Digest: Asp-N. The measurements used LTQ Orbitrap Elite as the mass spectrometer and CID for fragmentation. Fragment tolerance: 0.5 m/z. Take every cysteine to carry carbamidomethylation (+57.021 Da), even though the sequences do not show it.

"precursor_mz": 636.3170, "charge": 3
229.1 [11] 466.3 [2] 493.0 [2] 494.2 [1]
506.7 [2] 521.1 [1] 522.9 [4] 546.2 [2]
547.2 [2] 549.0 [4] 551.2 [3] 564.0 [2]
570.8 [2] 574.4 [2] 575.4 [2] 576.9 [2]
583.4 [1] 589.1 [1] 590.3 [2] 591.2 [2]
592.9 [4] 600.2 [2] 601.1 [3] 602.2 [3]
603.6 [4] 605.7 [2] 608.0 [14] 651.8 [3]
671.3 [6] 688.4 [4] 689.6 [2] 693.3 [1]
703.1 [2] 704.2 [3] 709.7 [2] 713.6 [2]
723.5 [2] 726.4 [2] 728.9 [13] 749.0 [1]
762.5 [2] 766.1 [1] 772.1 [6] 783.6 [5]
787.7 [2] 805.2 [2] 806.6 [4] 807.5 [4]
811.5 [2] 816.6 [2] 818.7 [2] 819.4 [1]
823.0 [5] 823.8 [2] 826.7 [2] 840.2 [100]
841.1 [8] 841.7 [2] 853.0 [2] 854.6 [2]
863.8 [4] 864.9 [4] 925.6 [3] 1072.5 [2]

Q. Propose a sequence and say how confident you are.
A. DFACIFGRKFYCIPL - 0.99

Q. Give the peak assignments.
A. y2 229.1 | y12²⁺ 787.7 | y13²⁺ 823.0 | b12²⁺ 783.6 | b13²⁺ 840.2

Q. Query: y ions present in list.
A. y2, y12 and y13.

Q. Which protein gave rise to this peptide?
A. Probable dihydroorotase (ura2, Q9UTI0), residues 283 to 297.

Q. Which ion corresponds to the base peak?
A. The ion b13²⁺ accounts for m/z 840.2: the first 13 residues (DFACIFGRKFYCI), charge 2+.